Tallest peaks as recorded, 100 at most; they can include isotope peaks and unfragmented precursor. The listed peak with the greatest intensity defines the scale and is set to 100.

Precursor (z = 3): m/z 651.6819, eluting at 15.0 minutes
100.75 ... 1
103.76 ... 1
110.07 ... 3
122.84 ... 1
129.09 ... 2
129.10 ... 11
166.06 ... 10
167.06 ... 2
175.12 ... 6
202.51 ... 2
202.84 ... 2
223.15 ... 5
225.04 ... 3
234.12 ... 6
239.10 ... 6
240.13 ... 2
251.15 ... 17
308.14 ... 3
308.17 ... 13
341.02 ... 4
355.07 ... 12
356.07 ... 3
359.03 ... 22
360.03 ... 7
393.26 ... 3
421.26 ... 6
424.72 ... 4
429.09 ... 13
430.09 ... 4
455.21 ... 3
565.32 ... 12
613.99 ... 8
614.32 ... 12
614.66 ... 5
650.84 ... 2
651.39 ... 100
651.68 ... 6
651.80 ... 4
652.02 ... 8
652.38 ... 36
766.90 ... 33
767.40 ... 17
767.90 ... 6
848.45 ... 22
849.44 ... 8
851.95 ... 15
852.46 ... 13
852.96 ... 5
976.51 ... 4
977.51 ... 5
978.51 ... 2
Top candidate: IHGIPSAATEKPADGPVHR
Confidence in the match: fairly confident
Lower-ranked matches: n/a
Chemical formula: C85H137N27O26
Mass error: +0.5 ppm
Share of listed intensity explained: 47%
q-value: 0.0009
Stretches of unproven order: P5-E10, P12-D14, G15-H18
Ion assignments: 175.12 = y1, 565.32 = y5, 848.45 = y8, 424.72 = y8 2+, 976.51 = y9, 766.90 = y15 2+, 851.95 = y17 2+, 613.99 = y18 3+, 251.15 = b2, 308.17 = b3, 421.26 = b4, 977.51 = b10, 223.15 = a2, 393.26 = a4, 651.68 = parent 3+, 110.07 = immonium H, 614.32 = y18 3+ M+1, 614.66 = y18 3+ M+2, 652.02 = parent 3+ M+1, 767.40 = y15 2+ M+1, 767.90 = y15 2+ M+2, 849.44 = y8 M+1, 852.46 = y17 2+ M+1, 852.96 = y17 2+ M+2, 978.51 = b10 M+1

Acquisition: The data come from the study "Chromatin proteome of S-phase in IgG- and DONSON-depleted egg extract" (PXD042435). Species sampled: Xenopus laevis. Sample details: material: egg extract replicating chromatin; fraction: band 06. The peptides result from digestion with trypsin. Instrument used: Orbitrap Fusion Lumos.